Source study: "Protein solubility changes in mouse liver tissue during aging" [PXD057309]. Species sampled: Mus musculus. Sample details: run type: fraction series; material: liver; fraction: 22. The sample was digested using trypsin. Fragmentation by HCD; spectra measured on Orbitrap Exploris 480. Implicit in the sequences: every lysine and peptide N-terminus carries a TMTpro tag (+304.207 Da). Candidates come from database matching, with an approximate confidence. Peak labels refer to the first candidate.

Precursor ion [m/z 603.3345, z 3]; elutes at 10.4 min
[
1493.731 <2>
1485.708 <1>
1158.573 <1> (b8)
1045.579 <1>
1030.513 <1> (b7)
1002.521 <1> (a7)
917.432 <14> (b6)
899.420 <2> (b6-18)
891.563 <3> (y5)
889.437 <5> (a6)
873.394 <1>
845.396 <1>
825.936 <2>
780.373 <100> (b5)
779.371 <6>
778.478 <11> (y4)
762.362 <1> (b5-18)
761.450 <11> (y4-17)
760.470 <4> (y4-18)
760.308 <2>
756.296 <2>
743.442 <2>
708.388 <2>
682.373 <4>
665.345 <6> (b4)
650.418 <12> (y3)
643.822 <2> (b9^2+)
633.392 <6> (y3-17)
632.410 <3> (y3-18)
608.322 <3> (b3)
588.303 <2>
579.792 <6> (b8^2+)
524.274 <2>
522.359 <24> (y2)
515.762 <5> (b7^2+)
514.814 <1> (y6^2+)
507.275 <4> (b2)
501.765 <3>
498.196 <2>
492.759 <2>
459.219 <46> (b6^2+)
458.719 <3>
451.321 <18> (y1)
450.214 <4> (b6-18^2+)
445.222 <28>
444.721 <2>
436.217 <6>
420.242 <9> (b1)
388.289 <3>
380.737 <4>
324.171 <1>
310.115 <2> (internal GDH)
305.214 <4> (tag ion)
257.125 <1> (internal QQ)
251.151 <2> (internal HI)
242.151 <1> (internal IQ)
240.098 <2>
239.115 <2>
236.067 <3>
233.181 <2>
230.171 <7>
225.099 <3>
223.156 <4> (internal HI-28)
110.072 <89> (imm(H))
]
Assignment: DSTGDHIQQAK
Match confidence: 0.99
Chemical formula: C64[13C]14H128N18[15N]4O26; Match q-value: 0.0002; Measured neutral mass: 1806.982 Da; Order taken from the database: none